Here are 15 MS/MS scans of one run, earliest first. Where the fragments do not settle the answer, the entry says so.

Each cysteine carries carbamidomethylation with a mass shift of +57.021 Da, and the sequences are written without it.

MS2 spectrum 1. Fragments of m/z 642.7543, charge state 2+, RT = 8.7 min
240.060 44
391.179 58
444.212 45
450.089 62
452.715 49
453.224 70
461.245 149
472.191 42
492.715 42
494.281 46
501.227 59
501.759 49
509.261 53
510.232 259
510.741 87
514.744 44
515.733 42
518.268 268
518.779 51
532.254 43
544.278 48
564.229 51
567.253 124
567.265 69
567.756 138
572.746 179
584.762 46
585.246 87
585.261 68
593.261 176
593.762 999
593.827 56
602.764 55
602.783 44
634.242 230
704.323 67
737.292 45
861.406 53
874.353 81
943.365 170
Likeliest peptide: not identified

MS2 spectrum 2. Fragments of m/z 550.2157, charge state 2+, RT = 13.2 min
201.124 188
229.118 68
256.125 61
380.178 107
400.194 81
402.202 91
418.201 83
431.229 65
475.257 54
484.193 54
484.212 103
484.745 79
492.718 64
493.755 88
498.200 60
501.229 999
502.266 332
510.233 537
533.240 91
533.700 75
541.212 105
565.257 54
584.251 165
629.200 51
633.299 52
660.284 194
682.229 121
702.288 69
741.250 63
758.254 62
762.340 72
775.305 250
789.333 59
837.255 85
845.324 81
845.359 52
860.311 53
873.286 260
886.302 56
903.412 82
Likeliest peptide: GRS[Phospho]WDQDR
Match confidence: 40%
Other candidates: something unlisted - 60%
Interpreted peaks:
201.124 188 ?
229.118 68 ?
256.125 61 ?
380.178 107 ?
400.194 81 y3-H2O
402.202 91 ?
418.201 83 y3
431.229 65 ?
475.257 54 ?
484.193 54 ?
484.212 103 ?
484.745 79 ?
492.718 64 ?
493.755 88 ?
498.200 60 ?
501.229 999 parent-H3PO4^2+
502.266 332 ?
510.233 537 ?
533.240 91 y4
533.700 75 ?
541.212 105 parent-H2O^2+
565.257 54 ?
584.251 165 b5-H3PO4
629.200 51 ?
633.299 52 ?
660.284 194 ?
682.229 121 b5
702.288 69 y5-NH3
741.250 63 ?
758.254 62 ?
762.340 72 ?
775.305 250 ?
789.333 59 ?
837.255 85 ?
845.324 81 ?
845.359 52 ?
860.311 53 ?
873.286 260 ?
886.302 56 y6
903.412 82 ?

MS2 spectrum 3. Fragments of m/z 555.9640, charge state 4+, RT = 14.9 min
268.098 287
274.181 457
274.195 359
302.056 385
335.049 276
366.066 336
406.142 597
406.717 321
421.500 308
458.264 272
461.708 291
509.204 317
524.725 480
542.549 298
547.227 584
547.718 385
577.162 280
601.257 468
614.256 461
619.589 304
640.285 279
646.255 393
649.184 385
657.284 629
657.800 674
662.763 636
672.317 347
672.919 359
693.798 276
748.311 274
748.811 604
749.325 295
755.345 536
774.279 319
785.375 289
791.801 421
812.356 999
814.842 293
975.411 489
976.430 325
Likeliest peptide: M[Oxidation]SDPNM[Oxidation]EANSHYGHNDDVR
Match confidence: 60%
Other candidates: something unlisted - 40%
Interpreted peaks:
268.098 287 ?
274.181 457 ?
274.195 359 ?
302.056 385 ?
335.049 276 ?
366.066 336 ?
406.142 597 ?
406.717 321 ?
421.500 308 ?
458.264 272 ?
461.708 291 ?
509.204 317 ?
524.725 480 ?
542.549 298 ?
547.227 584 ?
547.718 385 ?
577.162 280 ?
601.257 468 y5-NH3
614.256 461 ?
619.589 304 ?
640.285 279 ?
646.255 393 ?
649.184 385 ?
657.284 629 y11^2+
657.800 674 ?
662.763 636 ?
672.317 347 ?
672.919 359 ?
693.798 276 ?
748.311 274 y13-H2O^2+
748.811 604 y13-NH3^2+
749.325 295 ?
755.345 536 y6
774.279 319 ?
785.375 289 ?
791.801 421 ?
812.356 999 y7
814.842 293 ?
975.411 489 y8
976.430 325 ?

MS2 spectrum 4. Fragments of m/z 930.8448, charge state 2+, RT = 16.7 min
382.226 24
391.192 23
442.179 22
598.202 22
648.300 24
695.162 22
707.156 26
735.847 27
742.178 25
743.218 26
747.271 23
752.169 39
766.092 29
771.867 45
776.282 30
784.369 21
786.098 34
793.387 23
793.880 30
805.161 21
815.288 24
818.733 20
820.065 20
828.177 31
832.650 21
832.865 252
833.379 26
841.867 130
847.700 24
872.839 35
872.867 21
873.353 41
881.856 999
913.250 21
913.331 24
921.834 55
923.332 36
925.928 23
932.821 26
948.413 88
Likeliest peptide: CQTSASLEAS[Phospho]QLTMSS[Phospho]
Match confidence: 15%
Other candidates: CQTSASLEAS[Phospho]QLTMS[Phospho]S - 15%; CQTSASLEAS[Phospho]QLT[Phospho]MSS - 5%; something unlisted - 65%
The fragments leave the site open.
Interpreted peaks for the leading candidate:
382.226 24 ?
391.192 23 ?
442.179 22 ?
598.202 22 ?
648.300 24 y6-H3PO4
695.162 22 ?
707.156 26 ?
735.847 27 ?
742.178 25 ?
743.218 26 ?
747.271 23 ?
752.169 39 ?
766.092 29 ?
771.867 45 ?
776.282 30 ?
784.369 21 ?
786.098 34 ?
793.387 23 ?
793.880 30 ?
805.161 21 ?
815.288 24 y7-H3PO4
818.733 20 ?
820.065 20 ?
828.177 31 ?
832.650 21 ?
832.865 252 ?
833.379 26 ?
841.867 130 ?
847.700 24 ?
872.839 35 ?
872.867 21 ?
873.353 41 ?
881.856 999 parent-H3PO4^2+
913.250 21 ?
913.331 24 ?
921.834 55 parent-H2O^2+
923.332 36 ?
925.928 23 ?
932.821 26 ?
948.413 88 b9

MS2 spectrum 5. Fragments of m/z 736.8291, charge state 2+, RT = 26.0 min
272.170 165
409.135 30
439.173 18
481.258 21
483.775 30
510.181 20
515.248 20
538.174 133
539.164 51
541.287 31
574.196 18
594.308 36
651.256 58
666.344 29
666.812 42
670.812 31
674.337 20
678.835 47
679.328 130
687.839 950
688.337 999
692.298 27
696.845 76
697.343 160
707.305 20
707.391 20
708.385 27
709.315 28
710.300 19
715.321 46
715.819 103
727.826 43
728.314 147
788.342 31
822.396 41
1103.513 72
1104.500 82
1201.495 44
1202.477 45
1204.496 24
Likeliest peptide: unidentified

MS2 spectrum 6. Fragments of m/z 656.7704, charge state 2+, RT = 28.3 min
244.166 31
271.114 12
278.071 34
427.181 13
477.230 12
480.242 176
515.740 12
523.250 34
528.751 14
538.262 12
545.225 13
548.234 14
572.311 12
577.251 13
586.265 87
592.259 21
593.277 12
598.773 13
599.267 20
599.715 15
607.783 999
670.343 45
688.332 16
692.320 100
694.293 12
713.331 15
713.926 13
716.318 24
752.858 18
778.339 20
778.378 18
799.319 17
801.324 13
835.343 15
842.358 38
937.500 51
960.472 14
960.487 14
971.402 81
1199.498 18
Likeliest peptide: not identified

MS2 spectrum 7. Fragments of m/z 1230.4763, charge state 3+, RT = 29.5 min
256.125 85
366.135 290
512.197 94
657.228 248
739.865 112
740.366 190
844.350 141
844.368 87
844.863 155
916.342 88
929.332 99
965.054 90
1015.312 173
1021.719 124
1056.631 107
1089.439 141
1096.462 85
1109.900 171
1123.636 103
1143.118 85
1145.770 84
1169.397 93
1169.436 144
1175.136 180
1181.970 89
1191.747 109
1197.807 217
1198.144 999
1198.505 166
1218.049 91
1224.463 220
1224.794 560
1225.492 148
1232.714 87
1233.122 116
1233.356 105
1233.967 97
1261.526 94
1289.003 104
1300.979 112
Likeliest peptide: unknown

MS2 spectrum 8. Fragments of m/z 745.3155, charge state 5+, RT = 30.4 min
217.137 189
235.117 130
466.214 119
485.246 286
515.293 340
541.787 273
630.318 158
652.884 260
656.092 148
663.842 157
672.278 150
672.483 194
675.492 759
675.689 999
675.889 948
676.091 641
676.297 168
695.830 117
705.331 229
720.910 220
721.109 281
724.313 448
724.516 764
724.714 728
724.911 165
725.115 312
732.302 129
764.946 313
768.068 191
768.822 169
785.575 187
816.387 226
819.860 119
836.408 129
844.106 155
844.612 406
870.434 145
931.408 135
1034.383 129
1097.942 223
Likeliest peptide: unassigned

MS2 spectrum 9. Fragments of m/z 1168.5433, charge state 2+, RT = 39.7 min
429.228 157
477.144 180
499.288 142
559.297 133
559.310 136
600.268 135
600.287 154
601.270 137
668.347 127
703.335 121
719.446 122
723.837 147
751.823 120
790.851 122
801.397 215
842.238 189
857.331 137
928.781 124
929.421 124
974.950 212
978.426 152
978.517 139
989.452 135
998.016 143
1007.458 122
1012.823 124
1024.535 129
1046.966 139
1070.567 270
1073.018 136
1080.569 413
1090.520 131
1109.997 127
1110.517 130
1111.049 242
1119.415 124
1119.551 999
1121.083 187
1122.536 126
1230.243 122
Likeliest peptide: unknown

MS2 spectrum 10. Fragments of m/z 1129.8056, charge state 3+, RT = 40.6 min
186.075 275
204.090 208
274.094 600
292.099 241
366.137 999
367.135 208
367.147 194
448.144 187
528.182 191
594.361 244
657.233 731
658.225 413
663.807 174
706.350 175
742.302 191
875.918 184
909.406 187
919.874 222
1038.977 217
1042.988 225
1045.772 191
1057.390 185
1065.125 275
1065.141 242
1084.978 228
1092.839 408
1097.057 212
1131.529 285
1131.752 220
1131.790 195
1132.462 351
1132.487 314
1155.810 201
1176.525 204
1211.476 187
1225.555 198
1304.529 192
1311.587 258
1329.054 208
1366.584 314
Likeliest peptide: not identified

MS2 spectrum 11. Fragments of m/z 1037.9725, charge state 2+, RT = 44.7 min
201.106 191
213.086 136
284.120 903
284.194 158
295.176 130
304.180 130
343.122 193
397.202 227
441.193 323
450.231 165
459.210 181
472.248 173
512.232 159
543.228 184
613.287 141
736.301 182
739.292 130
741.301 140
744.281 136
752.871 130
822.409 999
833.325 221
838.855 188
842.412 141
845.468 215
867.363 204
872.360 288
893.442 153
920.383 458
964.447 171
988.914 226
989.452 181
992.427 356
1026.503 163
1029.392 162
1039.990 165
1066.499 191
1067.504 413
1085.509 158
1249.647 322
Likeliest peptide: unknown

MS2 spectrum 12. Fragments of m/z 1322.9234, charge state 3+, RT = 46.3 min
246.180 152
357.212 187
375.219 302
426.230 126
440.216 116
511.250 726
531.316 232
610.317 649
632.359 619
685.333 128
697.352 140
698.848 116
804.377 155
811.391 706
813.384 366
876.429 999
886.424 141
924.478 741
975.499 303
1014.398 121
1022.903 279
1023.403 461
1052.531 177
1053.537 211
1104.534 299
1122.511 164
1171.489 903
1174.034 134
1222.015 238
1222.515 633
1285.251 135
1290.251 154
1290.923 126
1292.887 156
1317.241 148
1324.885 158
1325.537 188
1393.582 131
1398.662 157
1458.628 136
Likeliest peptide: no peptide assigned

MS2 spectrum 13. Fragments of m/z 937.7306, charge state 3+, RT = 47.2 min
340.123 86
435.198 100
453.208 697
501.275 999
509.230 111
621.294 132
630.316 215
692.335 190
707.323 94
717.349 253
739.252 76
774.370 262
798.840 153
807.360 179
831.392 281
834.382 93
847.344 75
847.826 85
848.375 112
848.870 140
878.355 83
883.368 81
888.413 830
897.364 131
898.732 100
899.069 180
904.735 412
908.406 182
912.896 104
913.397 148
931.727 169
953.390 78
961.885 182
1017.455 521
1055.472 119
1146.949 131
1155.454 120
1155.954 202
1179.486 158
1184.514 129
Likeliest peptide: unidentified

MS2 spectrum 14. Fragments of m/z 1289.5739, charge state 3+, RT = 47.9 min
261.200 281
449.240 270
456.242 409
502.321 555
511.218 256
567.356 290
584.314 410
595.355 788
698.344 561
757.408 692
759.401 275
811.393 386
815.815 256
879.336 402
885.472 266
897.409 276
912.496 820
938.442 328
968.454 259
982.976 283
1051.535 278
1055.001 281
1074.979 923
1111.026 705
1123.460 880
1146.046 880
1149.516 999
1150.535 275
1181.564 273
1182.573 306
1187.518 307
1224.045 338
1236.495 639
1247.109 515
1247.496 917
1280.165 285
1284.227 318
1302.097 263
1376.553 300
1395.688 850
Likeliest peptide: unassigned

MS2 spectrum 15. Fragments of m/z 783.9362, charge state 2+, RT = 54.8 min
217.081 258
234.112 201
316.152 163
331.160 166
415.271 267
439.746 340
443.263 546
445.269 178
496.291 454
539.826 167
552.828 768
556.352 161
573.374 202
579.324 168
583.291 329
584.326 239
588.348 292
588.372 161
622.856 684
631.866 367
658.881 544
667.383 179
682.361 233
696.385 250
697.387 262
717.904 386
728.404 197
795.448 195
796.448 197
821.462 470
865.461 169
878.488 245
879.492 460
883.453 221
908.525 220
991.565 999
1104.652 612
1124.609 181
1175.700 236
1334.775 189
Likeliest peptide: no confident match

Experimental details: Sample origin: Homo sapiens. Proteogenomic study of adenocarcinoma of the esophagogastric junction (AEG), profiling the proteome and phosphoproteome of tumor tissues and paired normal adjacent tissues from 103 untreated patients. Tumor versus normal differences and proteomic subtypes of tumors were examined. Proteolysis was carried out with trypsin. These spectra were measured on autoflex.